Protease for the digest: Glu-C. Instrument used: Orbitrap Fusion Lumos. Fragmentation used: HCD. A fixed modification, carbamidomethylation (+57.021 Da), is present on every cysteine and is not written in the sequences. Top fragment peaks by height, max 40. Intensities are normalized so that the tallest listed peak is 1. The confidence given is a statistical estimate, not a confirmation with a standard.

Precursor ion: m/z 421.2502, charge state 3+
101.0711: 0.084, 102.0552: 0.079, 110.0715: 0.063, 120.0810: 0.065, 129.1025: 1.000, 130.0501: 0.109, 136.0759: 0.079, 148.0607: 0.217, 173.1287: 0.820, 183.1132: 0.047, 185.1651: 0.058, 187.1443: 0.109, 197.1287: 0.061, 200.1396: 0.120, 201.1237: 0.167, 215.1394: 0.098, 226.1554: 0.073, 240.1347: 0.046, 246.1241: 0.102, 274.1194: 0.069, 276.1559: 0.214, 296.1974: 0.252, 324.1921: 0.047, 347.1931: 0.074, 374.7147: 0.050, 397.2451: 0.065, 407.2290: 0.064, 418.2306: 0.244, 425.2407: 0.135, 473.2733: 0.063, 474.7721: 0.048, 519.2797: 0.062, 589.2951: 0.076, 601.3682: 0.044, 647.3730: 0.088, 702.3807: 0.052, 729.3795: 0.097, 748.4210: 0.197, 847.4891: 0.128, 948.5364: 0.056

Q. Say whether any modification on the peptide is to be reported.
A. The answer is no.

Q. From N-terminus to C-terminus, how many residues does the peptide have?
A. 12 residues long.

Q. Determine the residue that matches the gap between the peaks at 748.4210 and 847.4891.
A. Gap of 99.0681 observed, consistent with residue mass 99.0684 for valine (V).

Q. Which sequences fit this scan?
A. TVLTVTGKSVKE 0.99

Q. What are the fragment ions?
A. y1 +E = 148.06 | y2 +K = 276.16 | y6 = 647.37 | y6++ = 324.19 | y7 +T = 748.42 | y7++ = 374.71 | y8 +V = 847.49 | y9 +T = 948.54 | y9++ = 474.77 | b2 +TV = 201.12 | y1-H2O = 130.05 | b2-H2O = 183.11 | b3-H2O = 296.20 | b4-H2O = 397.25 | a2 = 173.13 | int. LT-CO = 187.14 | int. LT-H2O = 197.13 | int. LT = 215.14 | imm(E) = 102.06

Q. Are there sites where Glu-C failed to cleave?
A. No.

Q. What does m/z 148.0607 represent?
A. That peak, m/z 148.0607, is y1: the last residue (E), charge 1+.

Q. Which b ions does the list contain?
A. b2.

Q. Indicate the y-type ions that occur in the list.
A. y1, y2, y6, y7, y8 and y9.